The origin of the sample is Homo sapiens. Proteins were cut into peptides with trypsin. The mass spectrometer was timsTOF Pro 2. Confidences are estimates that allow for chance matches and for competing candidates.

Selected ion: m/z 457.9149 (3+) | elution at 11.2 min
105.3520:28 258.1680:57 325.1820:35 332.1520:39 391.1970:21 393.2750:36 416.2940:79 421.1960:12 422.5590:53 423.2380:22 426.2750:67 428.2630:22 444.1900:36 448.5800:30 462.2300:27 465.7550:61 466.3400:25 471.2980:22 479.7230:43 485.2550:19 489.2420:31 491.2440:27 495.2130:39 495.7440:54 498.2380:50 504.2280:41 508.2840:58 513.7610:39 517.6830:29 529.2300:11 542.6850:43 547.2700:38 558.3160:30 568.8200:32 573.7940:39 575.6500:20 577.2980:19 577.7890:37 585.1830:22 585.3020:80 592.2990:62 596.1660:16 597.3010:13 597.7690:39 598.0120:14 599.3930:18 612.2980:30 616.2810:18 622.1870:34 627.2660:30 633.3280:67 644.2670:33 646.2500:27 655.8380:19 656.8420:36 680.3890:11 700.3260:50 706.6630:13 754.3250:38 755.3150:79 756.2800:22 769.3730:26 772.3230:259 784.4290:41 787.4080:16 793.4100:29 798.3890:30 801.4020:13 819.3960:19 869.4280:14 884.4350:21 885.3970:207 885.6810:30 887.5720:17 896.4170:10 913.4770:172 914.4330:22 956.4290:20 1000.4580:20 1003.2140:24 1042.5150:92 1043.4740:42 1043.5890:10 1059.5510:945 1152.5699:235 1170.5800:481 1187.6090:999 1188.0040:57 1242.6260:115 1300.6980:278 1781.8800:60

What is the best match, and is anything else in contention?
ALQEENRDLRK - 98%

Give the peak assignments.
{"y3": 416.29, "y7++": 465.76, "y8": 1059.55, "y9": 1187.61, "y10": 1300.70, "b8": 956.43, "y6-NH3": 784.43, "y7-NH3": 913.48, "y8-NH3": 1042.52, "y9-NH3": 1170.58, "y9-H2O++": 585.30, "internal-EENR": 529.23}

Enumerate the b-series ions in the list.
b8.